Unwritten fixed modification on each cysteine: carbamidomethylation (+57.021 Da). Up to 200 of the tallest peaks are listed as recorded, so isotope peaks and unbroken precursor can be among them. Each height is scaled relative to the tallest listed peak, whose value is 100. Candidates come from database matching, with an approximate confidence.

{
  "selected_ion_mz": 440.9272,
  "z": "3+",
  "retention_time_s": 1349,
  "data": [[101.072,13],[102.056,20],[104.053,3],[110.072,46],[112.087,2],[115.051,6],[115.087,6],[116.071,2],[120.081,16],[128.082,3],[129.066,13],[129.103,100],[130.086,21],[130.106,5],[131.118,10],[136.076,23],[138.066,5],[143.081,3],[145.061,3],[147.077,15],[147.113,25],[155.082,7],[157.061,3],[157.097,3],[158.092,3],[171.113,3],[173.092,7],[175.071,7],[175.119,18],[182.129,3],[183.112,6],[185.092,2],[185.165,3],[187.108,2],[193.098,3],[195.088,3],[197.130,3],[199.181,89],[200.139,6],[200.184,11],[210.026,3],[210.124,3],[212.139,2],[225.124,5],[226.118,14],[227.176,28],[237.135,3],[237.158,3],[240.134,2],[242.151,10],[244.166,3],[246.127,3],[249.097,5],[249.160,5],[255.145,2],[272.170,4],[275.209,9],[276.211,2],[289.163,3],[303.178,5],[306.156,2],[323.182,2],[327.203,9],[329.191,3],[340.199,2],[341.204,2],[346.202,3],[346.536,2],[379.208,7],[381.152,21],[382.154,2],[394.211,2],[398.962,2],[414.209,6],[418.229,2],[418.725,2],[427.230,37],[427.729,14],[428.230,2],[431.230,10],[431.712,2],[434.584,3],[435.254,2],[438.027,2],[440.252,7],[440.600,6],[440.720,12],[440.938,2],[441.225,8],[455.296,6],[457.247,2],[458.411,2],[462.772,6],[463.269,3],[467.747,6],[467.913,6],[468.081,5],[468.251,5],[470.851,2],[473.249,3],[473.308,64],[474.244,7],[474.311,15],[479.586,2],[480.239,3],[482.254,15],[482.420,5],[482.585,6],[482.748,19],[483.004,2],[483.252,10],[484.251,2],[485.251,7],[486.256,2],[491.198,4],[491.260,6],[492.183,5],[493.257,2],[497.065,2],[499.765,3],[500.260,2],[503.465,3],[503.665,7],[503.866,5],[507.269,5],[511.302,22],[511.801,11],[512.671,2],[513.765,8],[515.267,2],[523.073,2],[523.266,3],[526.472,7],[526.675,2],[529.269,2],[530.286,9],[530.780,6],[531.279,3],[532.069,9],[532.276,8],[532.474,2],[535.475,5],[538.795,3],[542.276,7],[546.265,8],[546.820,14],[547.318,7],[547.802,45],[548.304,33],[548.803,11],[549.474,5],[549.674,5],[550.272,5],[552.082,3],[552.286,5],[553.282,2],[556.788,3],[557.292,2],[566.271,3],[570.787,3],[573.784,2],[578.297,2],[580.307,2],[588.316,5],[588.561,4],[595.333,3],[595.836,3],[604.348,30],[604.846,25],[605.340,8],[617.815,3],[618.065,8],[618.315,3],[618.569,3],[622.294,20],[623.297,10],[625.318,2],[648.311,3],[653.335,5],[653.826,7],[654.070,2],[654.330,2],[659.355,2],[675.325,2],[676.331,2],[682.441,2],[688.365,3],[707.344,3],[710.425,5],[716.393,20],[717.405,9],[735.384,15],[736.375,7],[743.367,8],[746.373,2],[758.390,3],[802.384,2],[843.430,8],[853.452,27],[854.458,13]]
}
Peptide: LLLQHGADPTKK, 99%
Elemental formula: C59H101N17O17
Monoisotopic mass: 1319.7561 Da
Precursor mass error: +2.7 ppm
Matched intensity: 51%
Backbone bonds with an ion: 8 of 11
Precursor neutral mass: 1319.760 Da
Ions assigned: 101.072 -> immonium Q, 110.072 -> immonium H, 129.066 -> internal-GA, 129.103 -> y(1)-18, 130.086 -> y(1)-17, 130.106 -> y(1)-18 isotope, 147.113 -> y(1), 195.088 -> internal-HG, 199.181 -> a(2), 200.184 -> a(2) isotope, 227.176 -> b(2), 237.158 -> y(4)^2+, 242.151 -> internal-LQ, 275.209 -> y(2), 276.211 -> y(2) isotope, 327.203 -> internal-PTK, 379.208 -> internal-LQH, 381.152 -> internal-HGAD, 382.154 -> internal-HGAD isotope, 418.229 -> y(8)-18^2+, 427.230 -> y(8)^2+, 427.729 -> y(8)^2+ isotope, 428.230 -> y(8)^2+ 2nd isotope, 435.254 -> precursor-17^3+, 455.296 -> y(4)-18, 473.308 -> y(4), 474.311 -> y(4) isotope, 482.254 -> y(9)-18^2+, 482.748 -> y(9)-17^2+, 483.252 -> y(9)-17^2+ isotope, 491.260 -> y(9)^2+, 515.267 -> b(10)-17^2+, 538.795 -> y(10)-18^2+, 547.802 -> y(10)^2+, 548.304 -> y(10)^2+ isotope, 548.803 -> y(10)^2+ 2nd isotope, 595.333 -> y(11)-18^2+, 595.836 -> y(11)-18^2+ isotope, 604.348 -> y(11)^2+, 604.846 -> y(11)^2+ isotope, 716.393 -> y(7), 853.452 -> y(8), 854.458 -> y(8) isotope

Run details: Sample from Homo sapiens. Experimental condition: strain: HEK293T; medium: DMEM with 10% fetal calf serum and 2 mM glutamine; method: Q Exactive, HCD, label-free. Cleaved with trypsin. The peptide ions were fragmented by HCD.